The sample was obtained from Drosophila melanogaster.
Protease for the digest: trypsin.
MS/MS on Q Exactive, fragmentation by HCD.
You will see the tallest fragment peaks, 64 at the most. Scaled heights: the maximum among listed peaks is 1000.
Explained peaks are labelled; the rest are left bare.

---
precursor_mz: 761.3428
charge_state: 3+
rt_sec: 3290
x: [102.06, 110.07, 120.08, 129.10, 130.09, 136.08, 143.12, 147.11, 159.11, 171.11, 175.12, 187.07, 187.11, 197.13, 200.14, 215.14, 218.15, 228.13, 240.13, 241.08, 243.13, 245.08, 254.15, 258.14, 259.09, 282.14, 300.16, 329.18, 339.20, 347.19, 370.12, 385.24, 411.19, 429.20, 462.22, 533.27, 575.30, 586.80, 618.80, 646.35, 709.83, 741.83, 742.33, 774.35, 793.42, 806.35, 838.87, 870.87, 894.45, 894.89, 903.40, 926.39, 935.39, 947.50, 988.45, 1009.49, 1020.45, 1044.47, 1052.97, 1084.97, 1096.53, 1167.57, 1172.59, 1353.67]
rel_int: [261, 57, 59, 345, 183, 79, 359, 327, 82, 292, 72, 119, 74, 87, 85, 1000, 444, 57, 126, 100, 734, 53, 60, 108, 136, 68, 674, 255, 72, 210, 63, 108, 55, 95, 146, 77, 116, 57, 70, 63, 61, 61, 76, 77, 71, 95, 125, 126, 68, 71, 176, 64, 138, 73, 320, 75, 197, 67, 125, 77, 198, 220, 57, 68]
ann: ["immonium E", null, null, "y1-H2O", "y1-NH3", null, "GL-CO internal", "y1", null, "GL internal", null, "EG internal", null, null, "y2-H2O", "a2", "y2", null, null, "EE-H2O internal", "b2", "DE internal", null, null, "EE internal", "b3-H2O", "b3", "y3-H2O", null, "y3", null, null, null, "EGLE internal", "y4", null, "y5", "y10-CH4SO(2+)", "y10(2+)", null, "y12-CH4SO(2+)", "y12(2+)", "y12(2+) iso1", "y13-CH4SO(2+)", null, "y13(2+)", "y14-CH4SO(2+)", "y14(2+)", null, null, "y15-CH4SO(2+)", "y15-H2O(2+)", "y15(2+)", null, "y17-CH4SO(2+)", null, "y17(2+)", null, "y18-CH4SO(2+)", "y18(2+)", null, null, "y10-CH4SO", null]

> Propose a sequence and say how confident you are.
- IEGLEEEMDTM[+15.9949]RQELDEAK: 90%
- IEGLEEEM[+15.9949]DTMRQELDEAK: 5%